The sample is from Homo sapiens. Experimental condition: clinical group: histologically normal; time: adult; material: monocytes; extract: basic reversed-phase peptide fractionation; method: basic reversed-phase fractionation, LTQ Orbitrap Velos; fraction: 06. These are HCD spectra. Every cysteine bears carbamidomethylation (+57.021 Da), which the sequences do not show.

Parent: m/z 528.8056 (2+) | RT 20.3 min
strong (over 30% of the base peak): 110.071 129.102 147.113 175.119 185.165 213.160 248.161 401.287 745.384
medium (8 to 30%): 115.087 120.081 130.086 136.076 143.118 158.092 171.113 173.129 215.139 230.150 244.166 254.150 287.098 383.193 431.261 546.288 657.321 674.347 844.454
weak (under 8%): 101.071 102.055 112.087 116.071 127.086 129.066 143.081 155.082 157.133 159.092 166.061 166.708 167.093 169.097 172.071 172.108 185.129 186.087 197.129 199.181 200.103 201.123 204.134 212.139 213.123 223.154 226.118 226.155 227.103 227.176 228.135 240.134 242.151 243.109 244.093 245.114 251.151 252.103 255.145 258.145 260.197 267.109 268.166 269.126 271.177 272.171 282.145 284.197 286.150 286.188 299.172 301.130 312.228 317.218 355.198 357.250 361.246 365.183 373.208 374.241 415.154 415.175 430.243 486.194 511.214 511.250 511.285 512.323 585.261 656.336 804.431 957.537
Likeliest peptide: VLVAQN(deam)GNIK
ID confidence: high, 99%
Other candidates: -
Chemical formula: C46H81N13O15 | Calculated monoisotopic mass: 1055.5975 Da | Share of listed intensity explained: 43% | Protein's organism: Homo sapiens | Precursor neutral mass: 1055.597 Da | Order not fixed by the main ion series: none
Peaks accounted for: immonium Q at 101.071, y1-H2O at 129.102, y1-NH3 at 130.086, y1 at 147.113, a2 at 185.165, b2 at 213.160, y2 at 260.197, int(LVA) at 284.197, int(N(deam)GN) at 287.098, int(VAQ) at 299.172, b3 at 312.228, y3 at 374.241, y4 at 431.261, y5 at 546.288, y6-NH3 at 657.321, y6 at 674.347, y7 at 745.384, y8 at 844.454, y9 at 957.537